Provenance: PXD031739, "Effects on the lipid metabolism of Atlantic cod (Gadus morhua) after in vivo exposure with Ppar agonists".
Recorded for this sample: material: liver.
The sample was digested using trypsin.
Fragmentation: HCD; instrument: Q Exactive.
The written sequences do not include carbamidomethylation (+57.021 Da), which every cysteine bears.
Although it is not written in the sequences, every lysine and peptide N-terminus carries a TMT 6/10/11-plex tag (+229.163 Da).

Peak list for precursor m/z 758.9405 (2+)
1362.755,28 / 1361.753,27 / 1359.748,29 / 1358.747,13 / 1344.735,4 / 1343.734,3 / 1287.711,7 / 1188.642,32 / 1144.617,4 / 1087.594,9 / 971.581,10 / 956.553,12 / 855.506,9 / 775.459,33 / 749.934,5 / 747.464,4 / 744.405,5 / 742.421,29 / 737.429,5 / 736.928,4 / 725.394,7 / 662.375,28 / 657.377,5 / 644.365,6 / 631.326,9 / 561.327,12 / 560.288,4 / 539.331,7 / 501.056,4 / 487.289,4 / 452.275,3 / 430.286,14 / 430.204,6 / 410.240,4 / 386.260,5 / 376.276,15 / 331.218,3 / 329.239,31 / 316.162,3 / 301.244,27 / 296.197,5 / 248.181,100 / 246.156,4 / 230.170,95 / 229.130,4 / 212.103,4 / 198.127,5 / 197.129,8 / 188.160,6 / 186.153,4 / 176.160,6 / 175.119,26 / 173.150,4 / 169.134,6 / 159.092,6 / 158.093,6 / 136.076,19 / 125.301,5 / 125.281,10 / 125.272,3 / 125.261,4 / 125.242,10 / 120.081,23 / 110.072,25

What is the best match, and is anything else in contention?
VTMTLPVVNSAR (prob. 99%)

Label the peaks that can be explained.
y1 at 175.119 | y2 at 246.156 | y7 at 742.421 | y8 at 855.506 | y9 at 956.553 | y10 at 1087.594 | y11 at 1188.642 | b1 at 329.239 | b2 at 430.286 | b3 at 561.327 | b4 at 662.375 | b5 at 775.459 | b7 at 971.581 | y1-NH3 at 158.093 | y2-NH3 at 229.130 | y3-NH3 at 316.162 | y4-NH3 at 430.204 | y7-NH3 at 725.394 | b4-H2O at 644.365 | a1 at 301.244 | a5 at 747.464 | prec-H2O++ at 749.934 | PVV internal at 296.197 | PVVN internal at 410.240 | tag ion at 230.170

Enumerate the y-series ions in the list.
y1, y2, y7, y8, y9, y10 and y11.

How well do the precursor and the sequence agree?
The calculated m/z equals 758.9396; accordingly, the error equals +1.2 ppm.